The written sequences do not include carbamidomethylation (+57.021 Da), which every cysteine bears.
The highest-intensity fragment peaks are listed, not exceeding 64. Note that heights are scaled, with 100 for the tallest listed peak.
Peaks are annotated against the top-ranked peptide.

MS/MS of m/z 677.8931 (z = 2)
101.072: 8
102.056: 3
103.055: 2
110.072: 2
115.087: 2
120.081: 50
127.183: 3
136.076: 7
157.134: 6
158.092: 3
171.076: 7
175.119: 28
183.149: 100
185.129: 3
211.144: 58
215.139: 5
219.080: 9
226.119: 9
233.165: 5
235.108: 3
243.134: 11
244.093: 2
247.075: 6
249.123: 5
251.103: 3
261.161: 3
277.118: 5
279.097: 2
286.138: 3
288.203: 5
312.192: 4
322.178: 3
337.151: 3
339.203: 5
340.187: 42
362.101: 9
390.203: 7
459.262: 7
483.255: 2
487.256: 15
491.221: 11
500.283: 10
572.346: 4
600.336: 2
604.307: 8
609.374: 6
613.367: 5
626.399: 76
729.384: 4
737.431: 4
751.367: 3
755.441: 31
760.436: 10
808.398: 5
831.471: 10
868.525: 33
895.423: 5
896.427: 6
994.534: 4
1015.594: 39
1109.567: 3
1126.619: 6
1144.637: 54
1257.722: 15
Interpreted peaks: y1 +R 175.119 | y2 +L 288.203 | y5 +PQI 626.399 | y6 +E 755.441 | y7 +L 868.525 | y8 +F 1015.594 | y9 +E 1144.637 | y10 +L 1257.722 | b2 +PL 211.144 | b3 +E 340.187 | b4 +F 487.256 | b5 +L 600.336 | b6 +E 729.384 | y1-NH3 158.092 | y5-NH3 609.374 | y6-H2O 737.431 | y9-H2O 1126.619 | b3-H2O 322.178 | a2 183.149 | a3 312.192 | a4 459.262 | a5 572.346 | internal LE-CO 215.139 | internal PQ 226.119 | internal FL-CO 233.165 | internal LE 243.134 | internal EF-CO 249.123 | internal FL 261.161 | internal EF 277.118 | internal PQI 339.203 | internal LEF 390.203 | Imm-Q 101.072 | Imm-E 102.056 | Imm-F 120.081
Candidate peptides: {"PLEFLEPQILR": "99%"}
Mods: none
Elemental formula: C64H103N15O17
Error: +4.4 ppm
Explained intensity: 81%
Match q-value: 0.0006
Precursor neutral mass: 1353.772 Da
Order not shown by the fragments: P7-I9

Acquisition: Protease: trypsin. These are HCD spectra.